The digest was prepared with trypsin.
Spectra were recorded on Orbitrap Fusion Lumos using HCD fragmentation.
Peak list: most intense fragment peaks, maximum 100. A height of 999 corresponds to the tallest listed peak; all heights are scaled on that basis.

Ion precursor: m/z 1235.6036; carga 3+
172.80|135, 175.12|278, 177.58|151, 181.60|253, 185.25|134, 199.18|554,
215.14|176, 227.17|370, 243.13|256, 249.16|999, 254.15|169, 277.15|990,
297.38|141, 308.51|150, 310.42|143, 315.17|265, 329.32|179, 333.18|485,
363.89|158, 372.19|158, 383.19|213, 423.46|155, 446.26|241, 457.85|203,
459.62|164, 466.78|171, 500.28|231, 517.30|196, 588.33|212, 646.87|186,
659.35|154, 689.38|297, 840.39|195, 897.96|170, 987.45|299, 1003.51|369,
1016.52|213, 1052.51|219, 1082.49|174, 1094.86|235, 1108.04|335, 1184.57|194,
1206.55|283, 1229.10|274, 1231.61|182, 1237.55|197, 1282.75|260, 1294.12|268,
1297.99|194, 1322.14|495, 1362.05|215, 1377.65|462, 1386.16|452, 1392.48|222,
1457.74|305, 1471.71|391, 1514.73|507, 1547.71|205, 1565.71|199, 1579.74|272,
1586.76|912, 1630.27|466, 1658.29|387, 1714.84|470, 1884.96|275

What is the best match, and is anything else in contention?
YLLGTESGIQGEELGASDGIKPEEVEWQTAAIEGK (prob. 0.99)

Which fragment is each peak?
{"333.18": "y3", "446.26": "y4", "517.30": "y5", "588.33": "y6", "689.38": "y7", "1003.51": "y9", "1231.61": "y11", "1586.76": "y14", "1714.84": "y15", "1884.96": "y17", "1108.04": "y21²⁺", "1229.10": "y23²⁺", "1322.14": "y25²⁺", "1386.16": "y26²⁺", "1514.73": "y29²⁺", "1658.29": "y32²⁺", "277.15": "b2", "1377.65": "b13", "1630.27": "b31²⁺", "315.17": "y3-H2O", "1471.71": "y13-H2O", "659.35": "b6-H2O", "249.16": "a2", "199.18": "internal LL-CO", "215.14": "internal EL-CO", "227.17": "internal LL", "243.13": "internal EL", "372.19": "internal QTAA"}

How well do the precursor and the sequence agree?
The theoretical m/z is 1235.6108, which gives an error of -5.8 ppm.

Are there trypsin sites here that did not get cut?
None present.